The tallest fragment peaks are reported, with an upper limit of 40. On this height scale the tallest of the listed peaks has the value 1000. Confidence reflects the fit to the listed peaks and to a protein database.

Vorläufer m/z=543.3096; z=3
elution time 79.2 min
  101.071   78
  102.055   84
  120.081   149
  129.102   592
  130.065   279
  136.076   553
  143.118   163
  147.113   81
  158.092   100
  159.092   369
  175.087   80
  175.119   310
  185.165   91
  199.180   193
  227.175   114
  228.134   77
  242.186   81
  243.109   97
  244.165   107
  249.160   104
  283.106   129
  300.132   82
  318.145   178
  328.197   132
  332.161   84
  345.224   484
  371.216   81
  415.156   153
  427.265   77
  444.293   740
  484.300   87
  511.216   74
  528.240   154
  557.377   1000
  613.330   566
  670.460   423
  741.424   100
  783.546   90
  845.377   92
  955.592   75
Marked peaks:
y1	175.119
y3	345.224
y4	444.293
y5	557.377
y6	670.460
y7	783.546
y9	955.592
b2	318.145
b7	845.377
y1-NH3	158.092
y3-NH3	328.197
y4-NH3	427.265
b2-H2O	300.132
b4-NH3	528.240
internal II-CO	199.180
internal II	227.175
internal IN	228.134
internal NQ	243.109
internal W(+31.99)I	332.161
internal NQGD	415.156
Q immonium	101.071
W immonium	159.092
Proposed peptide: VW(+31.99)INQGDIILVGLR
Est. probability: 0.90
Could also be: none close
Modified residues: dioxidation on W2; Elemental formula: C74H122N20O21; Theoretical neutral mass: 1626.9093 Da; Precursor mass error: -1.5 ppm; Protein match: Eukaryotic translation initiation factor 4C (eIF1A, Q9VEA1); Residues: 69-82; Neutral mass: 1626.907 Da

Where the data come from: The material is from Drosophila melanogaster. Digested with trypsin. The spectra come from Q Exactive, and fragmentation was by HCD.